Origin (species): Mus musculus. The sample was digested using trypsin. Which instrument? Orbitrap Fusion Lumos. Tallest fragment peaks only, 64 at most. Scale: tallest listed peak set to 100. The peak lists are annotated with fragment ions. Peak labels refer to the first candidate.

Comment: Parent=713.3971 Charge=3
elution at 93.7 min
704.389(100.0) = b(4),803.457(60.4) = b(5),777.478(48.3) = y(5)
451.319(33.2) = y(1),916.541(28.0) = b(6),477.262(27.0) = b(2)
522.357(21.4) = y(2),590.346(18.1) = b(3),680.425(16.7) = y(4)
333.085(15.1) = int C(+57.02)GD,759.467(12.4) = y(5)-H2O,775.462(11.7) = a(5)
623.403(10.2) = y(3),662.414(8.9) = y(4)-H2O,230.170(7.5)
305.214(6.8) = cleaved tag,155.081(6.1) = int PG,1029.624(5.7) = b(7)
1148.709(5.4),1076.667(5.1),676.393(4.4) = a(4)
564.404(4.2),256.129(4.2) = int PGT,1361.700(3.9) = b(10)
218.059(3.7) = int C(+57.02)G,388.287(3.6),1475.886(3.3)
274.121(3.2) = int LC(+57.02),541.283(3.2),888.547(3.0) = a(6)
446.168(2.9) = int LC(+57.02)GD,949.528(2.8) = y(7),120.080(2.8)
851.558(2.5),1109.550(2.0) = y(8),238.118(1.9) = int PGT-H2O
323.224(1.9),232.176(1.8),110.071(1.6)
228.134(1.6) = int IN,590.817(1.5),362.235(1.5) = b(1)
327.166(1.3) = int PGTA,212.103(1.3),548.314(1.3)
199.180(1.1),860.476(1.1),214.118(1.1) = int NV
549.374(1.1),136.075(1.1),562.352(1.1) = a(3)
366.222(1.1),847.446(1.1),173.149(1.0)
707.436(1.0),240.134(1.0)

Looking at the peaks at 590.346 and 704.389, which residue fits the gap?
The interval measures 114.043 and matches asparagine (N), residue mass 114.043.

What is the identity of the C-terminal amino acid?
Residue: lysine (K).

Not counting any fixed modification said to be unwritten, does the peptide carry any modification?
Yes, report a TMTpro tag on the N-terminus, carbamidomethylation on C8 and a TMTpro tag on K15.

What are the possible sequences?
(+304.21)-GDINVLLC(+57.02)GDPGTAK(+304.21) 99%